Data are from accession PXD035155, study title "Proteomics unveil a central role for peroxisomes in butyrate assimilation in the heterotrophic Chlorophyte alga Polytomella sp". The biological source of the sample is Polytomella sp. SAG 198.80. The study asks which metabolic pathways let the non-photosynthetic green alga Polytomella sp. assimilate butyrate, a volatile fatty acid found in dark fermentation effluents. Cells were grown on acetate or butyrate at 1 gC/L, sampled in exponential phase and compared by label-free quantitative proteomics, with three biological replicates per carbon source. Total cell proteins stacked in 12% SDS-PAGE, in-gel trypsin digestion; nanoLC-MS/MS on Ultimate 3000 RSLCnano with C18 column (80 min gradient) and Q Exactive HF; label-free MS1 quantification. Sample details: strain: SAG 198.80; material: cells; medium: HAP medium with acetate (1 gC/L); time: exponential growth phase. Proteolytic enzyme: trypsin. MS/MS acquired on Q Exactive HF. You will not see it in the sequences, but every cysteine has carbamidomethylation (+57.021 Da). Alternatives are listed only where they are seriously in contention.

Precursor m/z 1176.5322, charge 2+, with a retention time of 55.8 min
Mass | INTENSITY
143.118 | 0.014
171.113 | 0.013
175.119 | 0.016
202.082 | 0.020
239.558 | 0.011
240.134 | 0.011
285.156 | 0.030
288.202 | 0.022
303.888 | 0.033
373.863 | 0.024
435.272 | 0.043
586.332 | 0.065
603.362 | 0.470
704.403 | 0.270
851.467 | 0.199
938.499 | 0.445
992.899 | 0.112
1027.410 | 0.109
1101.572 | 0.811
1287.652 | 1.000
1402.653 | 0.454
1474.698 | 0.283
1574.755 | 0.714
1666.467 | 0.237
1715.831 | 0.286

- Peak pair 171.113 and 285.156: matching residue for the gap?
  Subtraction gives 114.043, which matches the residue mass of asparagine (N) (114.043).

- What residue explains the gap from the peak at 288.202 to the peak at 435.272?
  The difference is 147.070, which corresponds to phenylalanine (F), residue mass 147.068.

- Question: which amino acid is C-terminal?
  Arginine (R)

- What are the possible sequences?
  AVNSSDGM[+15.9949]TADWYSFTPAFLR, near certain

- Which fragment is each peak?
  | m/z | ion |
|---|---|
| 143.118 | a2 |
| 171.113 | b2 |
| 175.119 | y1 |
| 202.082 | NS internal |
| 285.156 | b3 |
| 288.202 | y2 |
| 435.272 | y3 |
| 586.332 | y5-NH3 |
| 603.362 | y5 |
| 704.403 | y6 |
| 851.467 | y7 |
| 938.499 | y8 |
| 1101.572 | y9 |
| 1287.652 | y10 |
| 1402.653 | y11 |
| 1574.755 | y13 |

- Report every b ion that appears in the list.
  b2 and b3.

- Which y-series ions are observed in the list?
  y1, y2, y3, y5, y6, y7, y8, y9, y10, y11 and y13.

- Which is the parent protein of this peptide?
  GMP synthase [glutamine-hydrolyzing] (PPAR00522_LOCUS17703, A0A7S0YS74, Polytomella parva), residues 481 to 501.